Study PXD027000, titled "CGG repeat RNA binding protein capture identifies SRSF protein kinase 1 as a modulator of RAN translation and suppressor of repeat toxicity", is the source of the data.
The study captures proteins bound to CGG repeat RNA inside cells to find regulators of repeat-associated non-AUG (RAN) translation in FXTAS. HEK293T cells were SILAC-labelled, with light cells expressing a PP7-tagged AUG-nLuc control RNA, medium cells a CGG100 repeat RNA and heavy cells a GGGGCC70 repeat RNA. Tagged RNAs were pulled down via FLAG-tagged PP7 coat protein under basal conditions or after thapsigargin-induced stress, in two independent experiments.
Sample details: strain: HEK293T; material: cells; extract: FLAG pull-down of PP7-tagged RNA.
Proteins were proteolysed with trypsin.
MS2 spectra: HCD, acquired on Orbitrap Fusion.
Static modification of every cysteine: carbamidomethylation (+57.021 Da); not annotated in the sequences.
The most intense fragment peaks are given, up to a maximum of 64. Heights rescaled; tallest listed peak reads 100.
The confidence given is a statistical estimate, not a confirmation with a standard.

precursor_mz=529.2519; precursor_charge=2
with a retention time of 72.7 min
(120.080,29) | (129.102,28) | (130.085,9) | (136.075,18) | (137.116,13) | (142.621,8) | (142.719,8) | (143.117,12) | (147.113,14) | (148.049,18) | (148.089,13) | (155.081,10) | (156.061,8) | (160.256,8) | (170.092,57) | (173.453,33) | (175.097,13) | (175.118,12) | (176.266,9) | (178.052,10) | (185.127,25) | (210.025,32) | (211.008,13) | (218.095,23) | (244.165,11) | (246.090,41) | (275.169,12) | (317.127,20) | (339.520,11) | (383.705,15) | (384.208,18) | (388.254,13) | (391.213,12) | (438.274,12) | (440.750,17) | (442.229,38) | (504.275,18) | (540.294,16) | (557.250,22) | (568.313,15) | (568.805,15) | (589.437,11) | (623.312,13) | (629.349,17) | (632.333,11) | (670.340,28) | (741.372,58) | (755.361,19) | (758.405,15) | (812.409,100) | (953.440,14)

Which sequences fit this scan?
NMAALDAADR[+10.0083] (99%)

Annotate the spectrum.
185.127 (y1) | 442.229 (y4) | 557.250 (y5) | 670.340 (y6) | 741.372 (y7) | 812.409 (y8) | 246.090 (b2) | 317.127 (b3) | 218.095 (a2)

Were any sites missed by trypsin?
Missed cleavages: none.

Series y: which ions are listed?
y1, y4, y5, y6, y7 and y8.